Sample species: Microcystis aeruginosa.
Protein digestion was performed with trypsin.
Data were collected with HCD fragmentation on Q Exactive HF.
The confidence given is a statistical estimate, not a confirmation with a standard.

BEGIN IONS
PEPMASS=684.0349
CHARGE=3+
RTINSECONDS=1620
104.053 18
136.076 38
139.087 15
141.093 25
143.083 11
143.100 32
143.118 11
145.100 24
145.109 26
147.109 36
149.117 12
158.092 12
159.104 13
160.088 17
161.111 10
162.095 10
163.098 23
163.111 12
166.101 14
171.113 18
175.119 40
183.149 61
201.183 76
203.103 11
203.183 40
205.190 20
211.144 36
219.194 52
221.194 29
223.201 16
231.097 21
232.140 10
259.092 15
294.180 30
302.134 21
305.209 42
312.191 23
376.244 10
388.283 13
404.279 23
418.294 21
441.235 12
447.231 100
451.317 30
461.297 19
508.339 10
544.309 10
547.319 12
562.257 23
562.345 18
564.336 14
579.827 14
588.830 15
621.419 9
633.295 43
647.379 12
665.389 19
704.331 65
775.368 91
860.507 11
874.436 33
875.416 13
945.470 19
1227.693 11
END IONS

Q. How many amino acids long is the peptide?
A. 17 amino acid residues.

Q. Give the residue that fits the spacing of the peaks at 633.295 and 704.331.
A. A difference of 71.036 is observed; it matches alanine (A), residue mass 71.037.

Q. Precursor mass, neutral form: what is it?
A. Applying (m/z − 1.00728) × 3 yields 2049.083 Da.

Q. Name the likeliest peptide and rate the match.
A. MK[iTRAQ8plex]TPLTEAVAAADSQGR - 0.99

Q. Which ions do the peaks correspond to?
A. 447.231 (y(4)), 775.368 (y(8)), 704.331 (y(7)), 633.295 (y(6)), 175.119 (y(1)), 874.436 (y(9)), 294.180 (int TPL-H2O), 562.257 (y(5)), 312.191 (int TPL), 302.134 (int TEA), 665.389 (b(3)), 945.470 (y(10)), 104.053 (immonium M), 588.830 (b(8)^2), 579.827 (b(8)-H2O^2), 647.379 (b(3)-H2O), 547.319 (b(2)-NH3), 158.092 (y(1)-NH3), 441.235 (int PLTE), 544.309 (b(7)-H2O^2), 232.140 (y(2))

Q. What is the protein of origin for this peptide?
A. Phycocyanin alpha subunit (cpcA1, B0JHB6), residues 1 to 17.

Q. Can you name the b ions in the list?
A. b3 and b8.

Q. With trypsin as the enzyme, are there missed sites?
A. The missed-cleavage count is 1, with no cut after K2.